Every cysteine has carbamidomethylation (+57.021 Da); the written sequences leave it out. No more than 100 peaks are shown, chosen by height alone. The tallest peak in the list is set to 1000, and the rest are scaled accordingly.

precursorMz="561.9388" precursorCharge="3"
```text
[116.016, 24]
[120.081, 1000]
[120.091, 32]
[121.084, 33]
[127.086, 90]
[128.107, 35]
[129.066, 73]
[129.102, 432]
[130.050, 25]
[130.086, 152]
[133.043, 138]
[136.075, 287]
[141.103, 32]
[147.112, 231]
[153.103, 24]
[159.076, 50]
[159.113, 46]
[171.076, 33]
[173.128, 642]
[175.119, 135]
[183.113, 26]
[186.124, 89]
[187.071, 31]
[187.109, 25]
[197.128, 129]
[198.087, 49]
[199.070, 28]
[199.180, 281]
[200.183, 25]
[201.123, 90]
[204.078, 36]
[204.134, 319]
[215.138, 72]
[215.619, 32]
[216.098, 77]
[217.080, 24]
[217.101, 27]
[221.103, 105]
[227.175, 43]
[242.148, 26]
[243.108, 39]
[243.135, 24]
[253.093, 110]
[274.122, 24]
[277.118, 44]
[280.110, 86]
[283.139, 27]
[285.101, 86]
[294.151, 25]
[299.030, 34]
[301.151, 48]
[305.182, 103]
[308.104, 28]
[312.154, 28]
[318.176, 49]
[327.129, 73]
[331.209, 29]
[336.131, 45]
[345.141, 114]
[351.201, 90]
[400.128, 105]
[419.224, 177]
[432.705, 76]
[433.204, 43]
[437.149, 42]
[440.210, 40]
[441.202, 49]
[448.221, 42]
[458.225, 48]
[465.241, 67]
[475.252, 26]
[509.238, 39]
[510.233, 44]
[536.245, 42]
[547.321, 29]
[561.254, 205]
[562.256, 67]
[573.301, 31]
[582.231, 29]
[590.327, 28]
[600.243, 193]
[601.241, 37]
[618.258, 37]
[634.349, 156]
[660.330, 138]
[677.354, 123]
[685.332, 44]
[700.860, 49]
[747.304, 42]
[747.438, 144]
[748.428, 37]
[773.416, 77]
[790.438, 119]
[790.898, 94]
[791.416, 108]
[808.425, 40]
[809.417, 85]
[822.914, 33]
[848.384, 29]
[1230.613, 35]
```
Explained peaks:
m/z 120.081: immonium F
m/z 121.084: immonium F M+1
m/z 129.102: y1-H2O
m/z 130.086: y1-NH3
m/z 133.043: immonium C(cam)
m/z 147.112: y1
m/z 186.124: y2-H2O
m/z 187.109: y2-NH3
m/z 198.087: b2-H2O
m/z 199.070: b2-NH3
m/z 204.134: y2
m/z 216.098: b2
m/z 217.101: b2 M+1
m/z 305.182: y3
m/z 327.129: b3-H2O
m/z 345.141: b3
m/z 419.224: y4
m/z 437.149: internal CFE
m/z 440.210: b4-H2O
m/z 441.202: b4-NH3
m/z 458.225: b4
m/z 573.301: y5-NH3
m/z 590.327: y5
m/z 600.243: b5-H2O
m/z 601.241: b5-H2O M+1
m/z 618.258: b5
m/z 660.330: y6-NH3
m/z 677.354: y6
m/z 773.416: y7-NH3
m/z 790.438: y7
Top hit: QSEICFELSK(carb)NTGK, probability 90%
PTMs: carbamylation on K10 | Chemical formula: C70H114N20O26S | Theoretical neutral mass: 1682.7934 Da | Error: +0.7 ppm | Protein: Uncharacterized protein (DPMN_101509, A0A9D4R964) | Species: Dreissena polymorpha | Stretches of unproven order: Q1-S2, F6-E7

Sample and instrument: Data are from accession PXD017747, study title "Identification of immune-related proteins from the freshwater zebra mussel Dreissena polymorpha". Species sampled: Dreissena polymorpha. Digest: trypsin. Measurements were performed with Q Exactive HF as the instrument.